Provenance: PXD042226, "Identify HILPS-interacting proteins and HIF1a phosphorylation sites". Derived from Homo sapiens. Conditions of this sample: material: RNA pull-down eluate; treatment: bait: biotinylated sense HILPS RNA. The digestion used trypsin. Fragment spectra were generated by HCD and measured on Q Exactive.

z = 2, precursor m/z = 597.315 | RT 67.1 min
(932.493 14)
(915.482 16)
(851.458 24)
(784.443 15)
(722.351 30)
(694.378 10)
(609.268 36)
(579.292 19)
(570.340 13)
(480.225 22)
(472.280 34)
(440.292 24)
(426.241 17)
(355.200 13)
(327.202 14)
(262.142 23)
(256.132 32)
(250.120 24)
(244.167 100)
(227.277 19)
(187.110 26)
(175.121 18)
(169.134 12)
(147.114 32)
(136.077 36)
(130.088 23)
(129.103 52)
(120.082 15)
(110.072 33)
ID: DVQHELPLDK (99%)
PTMs: none
Elemental formula: C52H84N14O18
Explained intensity: 49%
Annotated peaks:
- 110.072: imm(H)
- 129.103: y1-H2O
- 130.088: y1-NH3
- 147.114: y1
- 187.110: a2
- 262.142: y2
- 426.241: y7 2+
- 472.280: y4
- 480.225: b4
- 609.268: b5
- 722.351: b6
- 851.458: y7
- 932.493: b8